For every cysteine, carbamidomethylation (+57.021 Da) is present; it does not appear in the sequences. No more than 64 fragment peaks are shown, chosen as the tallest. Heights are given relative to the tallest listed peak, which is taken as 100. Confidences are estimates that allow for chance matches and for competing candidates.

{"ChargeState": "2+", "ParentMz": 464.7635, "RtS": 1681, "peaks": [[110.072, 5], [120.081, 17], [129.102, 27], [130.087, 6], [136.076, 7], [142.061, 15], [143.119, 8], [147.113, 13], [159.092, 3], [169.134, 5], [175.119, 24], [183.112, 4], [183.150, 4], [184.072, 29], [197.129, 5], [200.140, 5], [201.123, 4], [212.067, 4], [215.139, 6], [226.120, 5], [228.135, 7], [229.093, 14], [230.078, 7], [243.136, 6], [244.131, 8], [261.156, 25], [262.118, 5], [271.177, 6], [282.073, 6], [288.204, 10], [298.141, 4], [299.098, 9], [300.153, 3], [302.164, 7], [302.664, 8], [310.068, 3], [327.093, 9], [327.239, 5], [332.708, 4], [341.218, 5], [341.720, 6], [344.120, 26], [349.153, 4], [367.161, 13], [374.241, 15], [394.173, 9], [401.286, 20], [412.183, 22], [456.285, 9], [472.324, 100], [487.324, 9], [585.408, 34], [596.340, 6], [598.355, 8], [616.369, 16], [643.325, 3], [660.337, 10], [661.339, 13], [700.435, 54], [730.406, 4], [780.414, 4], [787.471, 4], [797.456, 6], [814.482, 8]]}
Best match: NNVNLLNK (0.99)
Molecular formula: C39H69N13O13
Backbone bonds with an ion: 6 of 7
Protein: receptor protein serine/threonine kinase (BMPR2, A0A8D3DM65)
Location: 2-9
Protein's organism: Scophthalmus maximus
Residues whose order the peaks leave open: V3-N4
Annotated peaks:
y1-H2O	129.102
y1-NH3	130.087
y1	147.113
b2-NH3	212.067
b2	229.093
y2-NH3	244.131
y2	261.156
internal NLL	341.218
y3	374.241
y4	487.324
y6	700.435
y7-NH3	797.456
y7	814.482

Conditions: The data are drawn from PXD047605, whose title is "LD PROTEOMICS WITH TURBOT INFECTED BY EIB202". In terms of species, the sample is from Scophthalmus maximus. Recorded for this sample: material: liver lipid droplets; time: 48 hours post-injection; treatment: PBS injection (control). The sample was digested using trypsin. Acquisition: HCD on Q Exactive HF.